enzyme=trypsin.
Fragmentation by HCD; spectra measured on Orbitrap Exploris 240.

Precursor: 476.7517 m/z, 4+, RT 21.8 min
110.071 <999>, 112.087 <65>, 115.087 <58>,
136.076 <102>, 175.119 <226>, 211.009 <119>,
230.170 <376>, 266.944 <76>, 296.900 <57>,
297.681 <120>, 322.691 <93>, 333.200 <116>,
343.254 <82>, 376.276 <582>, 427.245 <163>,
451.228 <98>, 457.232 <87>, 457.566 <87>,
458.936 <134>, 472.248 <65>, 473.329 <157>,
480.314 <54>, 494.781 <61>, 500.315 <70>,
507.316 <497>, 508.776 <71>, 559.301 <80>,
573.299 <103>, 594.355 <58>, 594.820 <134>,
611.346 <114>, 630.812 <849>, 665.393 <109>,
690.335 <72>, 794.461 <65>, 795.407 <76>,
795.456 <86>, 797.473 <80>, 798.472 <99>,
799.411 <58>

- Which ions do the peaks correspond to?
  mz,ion
376.276,y1 +K(tmt)
507.316,y2 +M
322.691,y3²⁺ +H
500.315,b2 +(tmt)-NR
427.245,b5²⁺ +QPQ
508.776,b6²⁺ +Y
573.299,b7²⁺ +E
630.812,b8²⁺ +D
611.346,b3-NH3
690.335,b9-H2O²⁺
472.248,prec-H2O⁴⁺
110.071,imm. H
112.087,imm. R-NH3
136.076,imm. Y
230.170,whole tag

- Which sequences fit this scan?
  (tmt)-NRQPQYEDHMK(tmt)
Chance of being right: 0.99

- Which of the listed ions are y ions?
  y1, y2 and y3.

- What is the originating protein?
  Cytochrome P450 2A12 (Cyp2a12, P56593), residues 336 to 346 (other genes whose proteins hold it: 1).

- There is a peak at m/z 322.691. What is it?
  Ion y3²⁺ is the peak at m/z 322.691: the last 3 residues (HMK), charge 2+.